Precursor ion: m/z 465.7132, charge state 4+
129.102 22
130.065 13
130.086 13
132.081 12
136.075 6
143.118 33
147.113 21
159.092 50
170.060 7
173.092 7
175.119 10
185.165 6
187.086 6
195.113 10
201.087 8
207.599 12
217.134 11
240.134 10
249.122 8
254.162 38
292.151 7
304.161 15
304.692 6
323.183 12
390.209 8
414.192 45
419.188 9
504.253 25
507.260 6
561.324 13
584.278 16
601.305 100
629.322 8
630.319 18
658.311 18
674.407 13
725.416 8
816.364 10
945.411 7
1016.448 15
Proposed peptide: RPC(+57.02)PFWAEDGHC(+57.02)SIK
Conf.: 0.99
Modifications: carbamidomethylation on C3 and carbamidomethylation on C12; Chemical formula: C81H118N24O23S2; Calculated mass: 1858.8243 Da; Mass error: -0.3 ppm; Matched intensity: 41%; Protein's organism: Mus musculus; Order not fixed by the main ion series: R1-P2, P4-F5, D9-H11, C12-I14
Fragment ions: immonium W = 159.092 | b3 = 414.192 | b2 = 254.162 | y1-18 = 129.102 | y1 = 147.113 | b5 = 658.311 | a5 = 630.319 | y9 = 1016.448 | y1-17 = 130.086 | b3^2 = 207.599 | y7 = 816.364 | y8 = 945.411 | y4 = 507.260

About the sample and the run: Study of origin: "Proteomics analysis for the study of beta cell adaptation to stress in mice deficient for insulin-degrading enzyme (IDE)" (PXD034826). The sample is from Mus musculus. Recorded for this sample: strain: NOD; material: pancreatic islets. The digesting enzyme was trypsin. Acquired on timsTOF. Note that fragments of known charge are reported as if singly charged.